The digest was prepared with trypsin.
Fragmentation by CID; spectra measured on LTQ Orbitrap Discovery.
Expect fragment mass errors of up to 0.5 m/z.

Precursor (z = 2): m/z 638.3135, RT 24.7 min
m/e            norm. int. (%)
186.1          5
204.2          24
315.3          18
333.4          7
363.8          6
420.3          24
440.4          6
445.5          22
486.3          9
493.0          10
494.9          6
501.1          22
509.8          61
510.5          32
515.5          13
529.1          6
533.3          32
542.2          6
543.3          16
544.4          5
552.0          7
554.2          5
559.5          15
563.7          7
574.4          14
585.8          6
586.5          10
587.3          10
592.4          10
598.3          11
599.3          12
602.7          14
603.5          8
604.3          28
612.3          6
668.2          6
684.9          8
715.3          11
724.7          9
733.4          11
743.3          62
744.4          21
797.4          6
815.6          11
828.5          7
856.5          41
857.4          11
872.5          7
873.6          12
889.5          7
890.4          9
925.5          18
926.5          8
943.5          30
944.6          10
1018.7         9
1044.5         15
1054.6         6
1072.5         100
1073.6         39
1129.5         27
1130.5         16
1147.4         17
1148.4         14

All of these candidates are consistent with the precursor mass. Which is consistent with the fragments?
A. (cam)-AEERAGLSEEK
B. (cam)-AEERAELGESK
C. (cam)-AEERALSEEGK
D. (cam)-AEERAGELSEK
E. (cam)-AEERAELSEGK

E. Matched b and y ions stand at 10 for A, 13 for B, 14 for C, 10 for D and 17 for E.

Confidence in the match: highly likely, 90%
Identified fragments: y2-H2O at 186.1 | y2 at 204.2 | y3-H2O at 315.3 | y3 at 333.4 | y4 at 420.3 | y8 2+ at 445.5 | y9 2+ at 509.8 | y5 at 533.3 | b4 at 543.3 | b4 M+1 at 544.4 | y10 2+ at 574.4 | y7 at 733.4 | b6 at 743.3 | b6 M+1 at 744.4 | a7 at 828.5 | b7 at 856.5 | b7 M+1 at 857.4 | y8-NH3 at 872.5 | y8 at 889.5 | b8-H2O at 925.5 | b8-H2O M+1 at 926.5 | b8 at 943.5 | b8 M+1 at 944.6 | y9 at 1018.7 | a9 at 1044.5 | b9-H2O at 1054.6 | b9 at 1072.5 | b9 M+1 at 1073.6 | b10 at 1129.5 | b10 M+1 at 1130.5